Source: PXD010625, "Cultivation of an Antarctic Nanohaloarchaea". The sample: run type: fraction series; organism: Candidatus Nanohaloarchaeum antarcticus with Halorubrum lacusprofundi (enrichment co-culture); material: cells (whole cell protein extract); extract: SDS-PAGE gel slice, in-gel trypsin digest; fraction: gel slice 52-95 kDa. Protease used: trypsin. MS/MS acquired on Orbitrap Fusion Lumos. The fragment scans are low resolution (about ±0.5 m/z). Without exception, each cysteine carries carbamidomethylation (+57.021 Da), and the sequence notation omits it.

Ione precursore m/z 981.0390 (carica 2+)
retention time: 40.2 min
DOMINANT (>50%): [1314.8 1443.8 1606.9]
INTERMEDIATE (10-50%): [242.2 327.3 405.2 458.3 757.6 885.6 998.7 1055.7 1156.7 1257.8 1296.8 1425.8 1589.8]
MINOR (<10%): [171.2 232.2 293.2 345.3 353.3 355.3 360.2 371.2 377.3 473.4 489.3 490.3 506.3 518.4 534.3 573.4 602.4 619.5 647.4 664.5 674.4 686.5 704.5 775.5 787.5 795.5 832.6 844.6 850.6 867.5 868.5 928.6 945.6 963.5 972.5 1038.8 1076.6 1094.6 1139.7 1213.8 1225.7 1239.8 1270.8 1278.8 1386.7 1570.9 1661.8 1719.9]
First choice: IGAIYEGTTGIQALDLLGR (0.99)
Modified residues: none
Elemental formula: C87H145N23O28
Monoisotopic mass: 1960.0629 Da
Precursor mass error: +0.3 ppm
Explained intensity: 84%
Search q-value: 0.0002
Measured neutral mass: 1960.063 Da
Order not fixed by the main ion series: I1-G2, G18-R19
Fragment assignments:
y13: 1314.8
y15: 1606.9
y14: 1443.8
y10: 1055.7
y11: 1156.7
y12: 1257.8
y8: 885.6
b3: 242.2
y7: 757.6
y14-H2O: 1425.8
y4: 458.3
y9: 998.7
a4 or y3-H2O: 327.3
y13-H2O: 1296.8
y5: 573.4
y8-NH3: 868.5
y6: 686.5
b4: 355.3
b10: 963.5
b2: 171.2
y2: 232.2
y12-H2O: 1239.8
b7: 704.5
a5: 490.3
y3: 345.3
y16: 1719.9
y11-NH3: 1139.7
b8-H2O: 787.5
y8-H2O: 867.5
a6: 619.5
b10-H2O: 945.6
b6: 647.4
b5: 518.4
b11: 1076.6
y10-NH3: 1038.8